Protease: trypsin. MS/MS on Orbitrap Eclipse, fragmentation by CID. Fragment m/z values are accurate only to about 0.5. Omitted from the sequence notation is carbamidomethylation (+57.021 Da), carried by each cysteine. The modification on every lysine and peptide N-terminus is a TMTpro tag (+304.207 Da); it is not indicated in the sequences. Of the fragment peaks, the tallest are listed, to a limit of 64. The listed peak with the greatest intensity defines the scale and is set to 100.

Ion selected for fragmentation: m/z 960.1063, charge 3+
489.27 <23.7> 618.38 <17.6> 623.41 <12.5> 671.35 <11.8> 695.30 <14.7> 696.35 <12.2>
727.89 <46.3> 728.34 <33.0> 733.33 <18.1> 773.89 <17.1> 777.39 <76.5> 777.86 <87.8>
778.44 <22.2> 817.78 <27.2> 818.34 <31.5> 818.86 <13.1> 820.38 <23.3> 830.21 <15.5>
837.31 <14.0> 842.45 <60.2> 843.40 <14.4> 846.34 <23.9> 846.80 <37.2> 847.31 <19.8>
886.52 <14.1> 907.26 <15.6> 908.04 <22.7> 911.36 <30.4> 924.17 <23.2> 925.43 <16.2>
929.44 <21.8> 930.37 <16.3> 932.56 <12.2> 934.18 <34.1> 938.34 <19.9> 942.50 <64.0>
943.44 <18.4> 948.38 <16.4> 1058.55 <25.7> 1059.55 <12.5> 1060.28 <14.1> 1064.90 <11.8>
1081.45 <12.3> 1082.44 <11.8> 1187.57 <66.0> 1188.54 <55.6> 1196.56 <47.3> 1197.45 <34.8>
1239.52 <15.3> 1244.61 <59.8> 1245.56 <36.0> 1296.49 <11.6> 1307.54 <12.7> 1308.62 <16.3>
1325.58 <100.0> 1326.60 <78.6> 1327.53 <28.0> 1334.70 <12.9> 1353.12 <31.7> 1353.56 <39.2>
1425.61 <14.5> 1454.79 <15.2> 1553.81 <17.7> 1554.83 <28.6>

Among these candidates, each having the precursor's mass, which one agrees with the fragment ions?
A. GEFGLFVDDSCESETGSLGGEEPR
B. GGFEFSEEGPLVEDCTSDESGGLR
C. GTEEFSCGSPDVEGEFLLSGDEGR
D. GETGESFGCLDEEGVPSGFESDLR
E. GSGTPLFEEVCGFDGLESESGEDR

B, peptide GGFEFSEEGPLVEDCTSDESGGLR.

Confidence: very strong, 99%
Annotation: 489.27 (y(5)); 618.38 (y(6)); 695.30 (b(4)); 733.33 (y(7)); 777.86 (b(12)^2+); 818.34 (y(15)^2+); 820.38 (y(8)); 842.45 (b(5)); 843.40 (b(5) isotope); 846.80 (y(16)^2+); 911.36 (y(17)^2+); 929.44 (b(6)); 930.37 (b(6) isotope); 1058.55 (b(7)); 1059.55 (b(7) isotope); 1081.45 (y(10)); 1187.57 (b(8)); 1188.54 (b(8) isotope); 1196.56 (y(11)); 1197.45 (y(11) isotope); 1244.61 (b(9)); 1245.56 (b(9) isotope); 1307.54 (y(12)-H2O); 1325.58 (y(12)); 1326.60 (y(12) isotope); 1454.79 (b(11)); 1553.81 (b(12))